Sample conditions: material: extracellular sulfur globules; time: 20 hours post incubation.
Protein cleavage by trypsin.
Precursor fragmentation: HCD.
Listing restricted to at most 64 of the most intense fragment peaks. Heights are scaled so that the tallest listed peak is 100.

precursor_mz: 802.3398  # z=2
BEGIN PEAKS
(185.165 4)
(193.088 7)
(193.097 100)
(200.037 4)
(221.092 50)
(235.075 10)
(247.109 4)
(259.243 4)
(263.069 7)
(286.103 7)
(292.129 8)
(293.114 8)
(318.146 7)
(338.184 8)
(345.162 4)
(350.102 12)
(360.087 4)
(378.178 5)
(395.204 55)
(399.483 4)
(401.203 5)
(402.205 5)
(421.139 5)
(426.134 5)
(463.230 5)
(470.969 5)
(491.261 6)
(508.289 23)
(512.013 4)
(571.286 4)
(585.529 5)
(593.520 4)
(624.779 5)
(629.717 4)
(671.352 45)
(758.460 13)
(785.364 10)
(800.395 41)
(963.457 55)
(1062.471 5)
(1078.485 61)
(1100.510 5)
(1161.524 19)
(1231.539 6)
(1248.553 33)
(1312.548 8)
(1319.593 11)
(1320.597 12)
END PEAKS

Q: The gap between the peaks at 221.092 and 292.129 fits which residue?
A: That is a gap of 71.037, so it matches alanine (A) (residue mass 71.037).

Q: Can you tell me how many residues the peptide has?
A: Length: 13 residues.

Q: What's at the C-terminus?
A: Residue: arginine (R).

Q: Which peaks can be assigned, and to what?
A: 338.18 = y2 +YR, 395.20 = y3 +G, 508.29 = y4 +I, 671.35 = y5 +Y, 800.40 = y6 +E, 963.46 = y7 +Y, 1078.49 = y8 +D, 1312.55 = y10 +SM[+15.9949], 221.09 = b2 +GY, 292.13 = b3 +A, 378.18 = y3-NH3, 491.26 = y4-NH3, 1161.52 = y9-CH4SO, 1248.55 = y10-CH4SO, 1319.59 = y11-CH4SO, 193.10 = a2, 235.08 = internal SM[+15.9949], 263.07 = internal M[+15.9949]D, 293.11 = internal YE, 350.10 = internal SM[+15.9949]D, 421.14 = internal ASM[+15.9949]D, 426.13 = internal M[+15.9949]DY, 1320.60 = y11-CH4SO M+1

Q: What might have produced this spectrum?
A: GYASM[+15.9949]DYEYIGYR
Assignment confidence: 0.99

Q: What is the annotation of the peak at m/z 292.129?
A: The peak at m/z 292.129 is assigned to b3, which represents the first 3 residues (GYA), charge 1+.

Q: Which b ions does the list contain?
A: b2 and b3.

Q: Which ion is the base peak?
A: mz=193.097; ion=a2; description=the first 2 residues (GY), charge 1+, minus CO